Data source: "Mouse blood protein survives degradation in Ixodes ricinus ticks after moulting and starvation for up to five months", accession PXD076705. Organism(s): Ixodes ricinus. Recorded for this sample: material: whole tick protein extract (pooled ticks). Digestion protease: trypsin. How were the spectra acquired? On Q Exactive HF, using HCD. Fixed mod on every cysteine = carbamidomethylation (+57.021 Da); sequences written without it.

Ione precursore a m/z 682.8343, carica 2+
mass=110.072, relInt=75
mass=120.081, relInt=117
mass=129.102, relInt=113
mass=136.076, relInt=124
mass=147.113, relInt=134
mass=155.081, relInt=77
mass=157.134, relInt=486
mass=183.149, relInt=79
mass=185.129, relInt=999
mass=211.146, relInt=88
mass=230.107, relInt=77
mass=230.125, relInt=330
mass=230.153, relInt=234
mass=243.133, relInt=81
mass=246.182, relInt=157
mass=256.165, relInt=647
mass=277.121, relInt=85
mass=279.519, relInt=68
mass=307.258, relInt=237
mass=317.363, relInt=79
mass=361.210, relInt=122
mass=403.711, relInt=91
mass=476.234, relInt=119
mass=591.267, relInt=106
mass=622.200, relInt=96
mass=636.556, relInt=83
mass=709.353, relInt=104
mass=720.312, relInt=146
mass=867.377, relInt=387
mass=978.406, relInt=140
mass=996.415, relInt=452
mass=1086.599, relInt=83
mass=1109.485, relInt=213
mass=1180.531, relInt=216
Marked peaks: Imm-F at 120.08 | y1-H2O at 129.10 | y1 at 147.11 | a2 at 157.13 | b2 at 185.13 | internal LE at 243.13 | y2 at 246.18 | b3 at 256.17 | internal EF at 277.12 | y3 at 361.21 | y4 at 476.23 | y5 at 591.27 | y6 at 720.31 | y7 at 867.38 | y8-H2O at 978.41 | y8 at 996.42 | y9 at 1109.49 | y10 at 1180.53
Assignment: LAALEFEDDDVK
Est. probability: 99%
Theoretical neutral mass: 1363.6507 Da; Bonds covered: 10 of 11; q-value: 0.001; Measured neutral mass: 1363.654 Da; Order not shown by the fragments: L1-A2